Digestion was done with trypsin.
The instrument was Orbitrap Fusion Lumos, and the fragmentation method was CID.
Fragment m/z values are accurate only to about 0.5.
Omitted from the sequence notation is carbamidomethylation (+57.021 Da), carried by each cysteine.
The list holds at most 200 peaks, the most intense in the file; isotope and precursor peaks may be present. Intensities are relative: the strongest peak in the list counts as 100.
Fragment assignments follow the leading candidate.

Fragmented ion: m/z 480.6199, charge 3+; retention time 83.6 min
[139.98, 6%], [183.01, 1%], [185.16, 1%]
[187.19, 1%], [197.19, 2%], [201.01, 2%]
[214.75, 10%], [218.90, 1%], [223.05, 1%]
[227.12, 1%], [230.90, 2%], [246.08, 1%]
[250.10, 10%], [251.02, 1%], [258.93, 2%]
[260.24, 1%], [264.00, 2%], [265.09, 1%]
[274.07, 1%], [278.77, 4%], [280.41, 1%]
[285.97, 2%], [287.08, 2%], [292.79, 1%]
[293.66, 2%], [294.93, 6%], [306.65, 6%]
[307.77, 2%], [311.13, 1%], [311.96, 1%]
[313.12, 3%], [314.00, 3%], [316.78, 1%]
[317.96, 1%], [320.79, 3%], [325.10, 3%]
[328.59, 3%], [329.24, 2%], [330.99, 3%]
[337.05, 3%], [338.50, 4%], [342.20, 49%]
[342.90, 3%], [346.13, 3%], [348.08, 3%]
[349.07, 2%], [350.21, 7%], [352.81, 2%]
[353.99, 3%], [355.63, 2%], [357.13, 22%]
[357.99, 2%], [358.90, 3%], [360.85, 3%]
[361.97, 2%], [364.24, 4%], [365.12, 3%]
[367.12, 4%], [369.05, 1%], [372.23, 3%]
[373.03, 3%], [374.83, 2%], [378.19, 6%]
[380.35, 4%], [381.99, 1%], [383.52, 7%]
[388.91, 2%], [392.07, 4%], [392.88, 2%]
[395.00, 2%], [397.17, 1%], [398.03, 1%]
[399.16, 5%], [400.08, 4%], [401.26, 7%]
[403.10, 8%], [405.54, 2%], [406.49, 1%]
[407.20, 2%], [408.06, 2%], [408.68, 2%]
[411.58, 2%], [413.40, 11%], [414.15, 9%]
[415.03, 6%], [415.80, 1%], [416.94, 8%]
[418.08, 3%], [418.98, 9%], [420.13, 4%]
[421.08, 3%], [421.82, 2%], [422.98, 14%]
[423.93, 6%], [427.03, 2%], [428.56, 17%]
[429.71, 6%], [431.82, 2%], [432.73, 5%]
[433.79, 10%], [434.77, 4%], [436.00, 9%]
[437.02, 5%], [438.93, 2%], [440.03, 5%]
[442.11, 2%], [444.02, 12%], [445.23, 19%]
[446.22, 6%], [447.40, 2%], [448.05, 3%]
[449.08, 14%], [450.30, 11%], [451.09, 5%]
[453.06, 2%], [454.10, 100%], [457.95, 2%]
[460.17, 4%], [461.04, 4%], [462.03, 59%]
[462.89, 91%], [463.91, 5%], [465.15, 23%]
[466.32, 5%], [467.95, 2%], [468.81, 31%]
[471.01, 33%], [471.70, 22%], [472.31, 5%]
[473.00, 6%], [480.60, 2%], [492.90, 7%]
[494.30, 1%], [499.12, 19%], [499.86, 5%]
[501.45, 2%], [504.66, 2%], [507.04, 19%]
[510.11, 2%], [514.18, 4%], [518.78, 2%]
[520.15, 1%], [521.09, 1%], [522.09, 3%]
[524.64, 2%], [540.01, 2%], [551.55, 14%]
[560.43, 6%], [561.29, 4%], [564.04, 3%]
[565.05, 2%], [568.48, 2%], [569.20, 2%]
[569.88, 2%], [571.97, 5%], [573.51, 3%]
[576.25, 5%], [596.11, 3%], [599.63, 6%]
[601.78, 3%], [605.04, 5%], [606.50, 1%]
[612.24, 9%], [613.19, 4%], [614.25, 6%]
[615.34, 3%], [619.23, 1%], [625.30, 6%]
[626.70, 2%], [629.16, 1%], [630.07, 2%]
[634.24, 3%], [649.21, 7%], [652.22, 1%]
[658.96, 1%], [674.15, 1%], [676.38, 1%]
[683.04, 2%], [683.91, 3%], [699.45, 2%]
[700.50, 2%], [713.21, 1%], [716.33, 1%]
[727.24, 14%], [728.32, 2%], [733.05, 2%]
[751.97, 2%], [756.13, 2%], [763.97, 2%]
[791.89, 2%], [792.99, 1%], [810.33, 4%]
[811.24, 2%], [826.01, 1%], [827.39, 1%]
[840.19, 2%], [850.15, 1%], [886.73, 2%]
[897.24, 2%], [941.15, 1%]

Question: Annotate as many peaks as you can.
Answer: 214.75 [y4(2+)]; 250.10 [y5(2+)]; 285.97 [b3]; 357.13 [y7(2+)]; 462.03 [b9-H2O(2+)]; 471.01 [b9(2+)]; 499.12 [y5]; 507.04 [b10(2+)]; 612.24 [y6]; 613.19 [y6 iso1]; 614.25 [b6]; 615.34 [b6 iso1]; 727.24 [b7]; 728.32 [b7 iso1]

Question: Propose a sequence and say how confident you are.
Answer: GDIQTVITLAPALK - 99%

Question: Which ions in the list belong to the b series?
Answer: b3, b6, b7, b9 and b10.

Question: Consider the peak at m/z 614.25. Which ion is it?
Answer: The peak at m/z 614.25 is assigned to b6, which represents the first 6 residues (GDIQTV), charge 1+.

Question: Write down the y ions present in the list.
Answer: y4, y5, y6 and y7.

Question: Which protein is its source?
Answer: superoxide dismutase (PIBRA_LOCUS6841, A0A9P0THU3, Pieris brassicae), residues 71 to 84 (shared; other genes: 2).